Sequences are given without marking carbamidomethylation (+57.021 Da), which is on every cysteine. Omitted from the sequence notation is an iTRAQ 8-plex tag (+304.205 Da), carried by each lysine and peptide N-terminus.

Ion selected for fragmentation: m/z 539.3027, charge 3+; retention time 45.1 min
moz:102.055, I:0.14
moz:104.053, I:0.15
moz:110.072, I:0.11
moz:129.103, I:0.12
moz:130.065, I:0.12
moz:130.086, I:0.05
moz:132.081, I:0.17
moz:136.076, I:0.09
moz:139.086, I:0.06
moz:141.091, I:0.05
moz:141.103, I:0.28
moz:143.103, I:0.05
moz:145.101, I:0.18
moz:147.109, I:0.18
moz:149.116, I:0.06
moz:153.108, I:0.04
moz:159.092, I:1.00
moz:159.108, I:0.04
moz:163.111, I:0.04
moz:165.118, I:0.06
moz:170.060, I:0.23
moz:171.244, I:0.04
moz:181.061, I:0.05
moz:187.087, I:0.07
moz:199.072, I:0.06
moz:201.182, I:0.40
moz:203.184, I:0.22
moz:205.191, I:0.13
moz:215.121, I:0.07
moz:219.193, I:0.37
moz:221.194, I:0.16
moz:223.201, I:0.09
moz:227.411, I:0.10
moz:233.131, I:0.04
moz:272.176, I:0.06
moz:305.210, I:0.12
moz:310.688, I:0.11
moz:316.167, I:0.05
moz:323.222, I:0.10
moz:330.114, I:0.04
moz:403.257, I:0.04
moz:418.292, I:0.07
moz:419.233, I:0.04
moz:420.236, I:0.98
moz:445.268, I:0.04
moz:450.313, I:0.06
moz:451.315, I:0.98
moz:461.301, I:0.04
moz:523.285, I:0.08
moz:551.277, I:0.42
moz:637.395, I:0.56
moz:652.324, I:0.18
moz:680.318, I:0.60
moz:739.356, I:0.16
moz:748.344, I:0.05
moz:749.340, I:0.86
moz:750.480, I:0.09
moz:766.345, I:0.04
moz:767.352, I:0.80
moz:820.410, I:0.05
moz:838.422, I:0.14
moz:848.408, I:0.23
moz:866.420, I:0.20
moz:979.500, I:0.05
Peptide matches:
  DMESVLWK, 0.99
PTMs: only the fixed ones
Molecular formula: C59[13C]14H118N16[15N]2O20S
Intensity explained: 64%
Backbone bonds with an ion: 7 of 7
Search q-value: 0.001
Order not shown by the fragments: none
Assignments:
451.32  y1
637.40  y2
750.48  y3
420.24  b1
551.28  b2
680.32  b3
767.35  b4
866.42  b5
979.50  b6
310.69  y2-NH3^2+
749.34  b4-H2O
848.41  b5-H2O
523.29  a2
652.32  a3
739.36  a4
838.42  a5
102.06  imm E
104.05  imm M
159.09  imm W
305.21  whole tag

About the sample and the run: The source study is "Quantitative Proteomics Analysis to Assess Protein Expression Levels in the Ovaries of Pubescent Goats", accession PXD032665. Species: Capra hircus. The sample: strain: Anhui white goat; material: ovary; itraq mix: prepubertal and pubertal ovaries. The digest was prepared with trypsin. The instrument used was Q Exactive HF.